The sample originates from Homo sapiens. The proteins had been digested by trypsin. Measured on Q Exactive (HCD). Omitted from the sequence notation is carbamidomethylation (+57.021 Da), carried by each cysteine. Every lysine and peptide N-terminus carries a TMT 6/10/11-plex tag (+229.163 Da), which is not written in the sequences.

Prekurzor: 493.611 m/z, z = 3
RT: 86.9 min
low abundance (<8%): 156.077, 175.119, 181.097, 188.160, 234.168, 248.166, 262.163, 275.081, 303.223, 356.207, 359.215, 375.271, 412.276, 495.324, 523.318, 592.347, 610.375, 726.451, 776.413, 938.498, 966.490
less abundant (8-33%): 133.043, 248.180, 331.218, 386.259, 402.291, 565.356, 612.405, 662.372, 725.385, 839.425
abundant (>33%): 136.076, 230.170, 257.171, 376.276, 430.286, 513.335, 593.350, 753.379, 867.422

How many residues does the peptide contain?
Its length is 8 residues.

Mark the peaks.
imm(C(cam)) = 133.04 | imm(Y) = 136.08 | intact tag = 230.17 | y(2) 2+ = 257.17 | internal CN = 275.08 | a(1) = 303.22 | b(1) = 331.22 | y(1) = 376.28 | a(2) = 402.29 | b(2)-H2O = 412.28 | b(2) = 430.29 | y(2)-H2O = 495.32 | y(2) = 513.34 | a(3) = 565.36 | b(3) = 593.35 | y(3) = 612.41 | a(4) = 725.39 | y(4) = 726.45 | b(4) = 753.38 | a(5) = 839.43 | b(5) = 867.42 | a(6) = 938.50 | b(6) = 966.49

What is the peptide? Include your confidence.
{"TVYCNVHK": "99%"}

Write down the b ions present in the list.
b1, b2, b3, b4, b5 and b6.